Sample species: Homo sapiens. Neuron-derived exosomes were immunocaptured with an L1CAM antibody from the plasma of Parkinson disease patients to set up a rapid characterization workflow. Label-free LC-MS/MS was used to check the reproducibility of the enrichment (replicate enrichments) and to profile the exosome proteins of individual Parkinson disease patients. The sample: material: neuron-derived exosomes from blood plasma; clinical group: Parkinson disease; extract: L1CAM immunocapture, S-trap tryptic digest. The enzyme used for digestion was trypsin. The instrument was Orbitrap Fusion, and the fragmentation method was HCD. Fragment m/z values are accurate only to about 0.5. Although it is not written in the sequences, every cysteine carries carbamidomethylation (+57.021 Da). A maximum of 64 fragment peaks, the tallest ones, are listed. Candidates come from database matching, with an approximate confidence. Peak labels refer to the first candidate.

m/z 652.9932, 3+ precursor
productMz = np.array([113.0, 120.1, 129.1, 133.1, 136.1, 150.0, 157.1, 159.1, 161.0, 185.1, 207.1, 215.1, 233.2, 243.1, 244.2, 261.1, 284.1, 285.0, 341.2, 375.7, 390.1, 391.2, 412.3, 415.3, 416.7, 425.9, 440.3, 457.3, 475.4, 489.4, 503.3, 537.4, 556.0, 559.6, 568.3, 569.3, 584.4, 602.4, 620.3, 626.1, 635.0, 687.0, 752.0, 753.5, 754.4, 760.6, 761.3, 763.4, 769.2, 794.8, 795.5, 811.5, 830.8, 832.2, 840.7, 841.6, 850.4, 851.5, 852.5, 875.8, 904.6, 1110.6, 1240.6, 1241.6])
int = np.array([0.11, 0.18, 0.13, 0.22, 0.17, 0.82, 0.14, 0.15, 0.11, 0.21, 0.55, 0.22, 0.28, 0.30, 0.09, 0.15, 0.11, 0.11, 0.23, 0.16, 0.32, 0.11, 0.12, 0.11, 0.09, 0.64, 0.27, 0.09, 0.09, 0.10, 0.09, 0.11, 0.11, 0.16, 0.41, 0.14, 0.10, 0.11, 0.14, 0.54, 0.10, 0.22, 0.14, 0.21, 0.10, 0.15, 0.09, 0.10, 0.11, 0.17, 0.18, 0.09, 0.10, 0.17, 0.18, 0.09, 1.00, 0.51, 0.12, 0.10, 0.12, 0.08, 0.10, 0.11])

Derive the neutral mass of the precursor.
1955.958 Da, obtained as 3 × (m/z − 1.00728).

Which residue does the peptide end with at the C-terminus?
Lysine, i.e. K.

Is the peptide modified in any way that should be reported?
No.

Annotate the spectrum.
850.4 [y8], 425.9 [y8++], 851.5 [y8 isotope], 390.1 [b3], 243.1 [b2], 215.1 [a2], 753.5 [y7], 120.1 [immonium F], 136.1 [immonium Y], 129.1 [y1-H2O], 391.2 [b3 isotope], 556.0 [y10++], 537.4 [y5], 602.4 [b5], 635.0 [y12++], 584.4 [y11++ or b5-H2O], 503.3 [b4], 1110.6 [y10]

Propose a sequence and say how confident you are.
LEFIVSTGPYPSESAMTK
Est. probability: 99%

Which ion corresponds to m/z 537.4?
m/z 537.4 represents y5, namely the last 5 residues (SAMTK), charge 1+.

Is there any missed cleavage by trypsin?
Zero missed sites.